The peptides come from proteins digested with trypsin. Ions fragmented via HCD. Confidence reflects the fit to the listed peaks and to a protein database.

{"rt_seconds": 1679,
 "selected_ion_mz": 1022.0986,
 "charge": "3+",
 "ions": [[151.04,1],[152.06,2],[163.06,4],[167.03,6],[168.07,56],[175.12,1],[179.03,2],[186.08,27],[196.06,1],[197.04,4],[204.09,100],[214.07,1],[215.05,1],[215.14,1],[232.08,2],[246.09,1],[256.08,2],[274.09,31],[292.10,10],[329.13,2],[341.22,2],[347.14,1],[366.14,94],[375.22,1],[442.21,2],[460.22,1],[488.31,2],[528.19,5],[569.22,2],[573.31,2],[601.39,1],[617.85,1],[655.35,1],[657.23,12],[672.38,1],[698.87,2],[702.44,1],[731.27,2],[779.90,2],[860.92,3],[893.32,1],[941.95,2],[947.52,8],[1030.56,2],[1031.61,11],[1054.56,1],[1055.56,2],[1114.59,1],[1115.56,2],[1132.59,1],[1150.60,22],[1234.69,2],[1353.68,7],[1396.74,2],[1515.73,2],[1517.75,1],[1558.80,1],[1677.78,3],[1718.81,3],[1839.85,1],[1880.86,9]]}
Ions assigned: 168.07 [ox HexNAc-2H2O], 186.08 [ox HexNAc-H2O], 204.09 [ox HexNAc], 215.14 [int(TL)], 246.09 [b2], 274.09 [ox NeuAc-H2O], 292.10 [ox NeuAc], 329.13 [b3-H2O], 347.14 [b3], 366.14 [ox HexHexNAc], 375.22 [y3], 442.21 [b4-H2O], 460.22 [b4], 488.31 [y4], 528.19 [ox Hex2HexNAc], 573.31 [b5], 601.39 [y5], 655.35 [b6-NH3], 657.23 [ox HexHexNAcNeuAc], 672.38 [b6], 702.44 [y6], 947.52 [Y0], 1150.60 [Y1], 1353.68 [Y2], 1515.73 [Y3], 1677.78 [Y4], 1839.85 [Y5]
Best match: N[+2116.7564]MTLLVEK (confidence 90%)
PTMs: an N-glycan of composition HexNAc5Hex5NeuAc1 on N1 | Chemical formula: C122H206N16O71S | Error: +0.6 ppm | Backbone bonds with an ion: 5 of 7 | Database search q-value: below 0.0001 | Stretches of unproven order: N1-M2, E7-K8